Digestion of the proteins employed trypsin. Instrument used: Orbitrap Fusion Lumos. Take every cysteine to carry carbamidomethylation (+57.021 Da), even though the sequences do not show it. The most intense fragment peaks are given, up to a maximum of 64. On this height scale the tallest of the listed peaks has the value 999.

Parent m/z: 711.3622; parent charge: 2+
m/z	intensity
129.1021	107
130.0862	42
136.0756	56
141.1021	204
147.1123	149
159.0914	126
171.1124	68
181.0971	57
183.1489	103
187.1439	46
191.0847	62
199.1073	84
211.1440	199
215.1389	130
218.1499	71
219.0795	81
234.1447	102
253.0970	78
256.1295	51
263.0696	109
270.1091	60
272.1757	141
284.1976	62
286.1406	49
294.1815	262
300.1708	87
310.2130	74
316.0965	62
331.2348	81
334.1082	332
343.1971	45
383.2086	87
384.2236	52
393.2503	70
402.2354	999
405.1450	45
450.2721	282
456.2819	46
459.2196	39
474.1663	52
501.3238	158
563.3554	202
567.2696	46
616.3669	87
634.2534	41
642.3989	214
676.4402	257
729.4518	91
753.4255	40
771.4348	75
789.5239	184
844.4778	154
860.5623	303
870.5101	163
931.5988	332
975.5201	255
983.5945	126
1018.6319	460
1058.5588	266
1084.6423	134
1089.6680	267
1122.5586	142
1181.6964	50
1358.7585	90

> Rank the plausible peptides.
IWM(ox)MDIDGLLAK
Confidence: 95%

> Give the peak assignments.
147.1123 → y1
218.1499 → y2
331.2348 → y3
616.3669 → y6
729.4518 → y7
844.4778 → y8
975.5201 → y9
1122.5586 → y10
300.1708 → b2
129.1021 → y1-18
130.0862 → y1-17
1058.5588 → y10-64
383.2086 → b3-64
272.1757 → a2
159.0914 → Imm-W
Apparently also in the isolation window: ADM(ox)ASAAILLGVFK (2+, m/z 711.89): y2 294.1815, b3 334.1082, y3 393.2503, b4 405.1450, y4 450.2721, y5 563.3554, b7 634.2534, y6 676.4402, y7 789.5239, y8 860.5623, y9 931.5988, y10 1018.6319, y11 1089.6680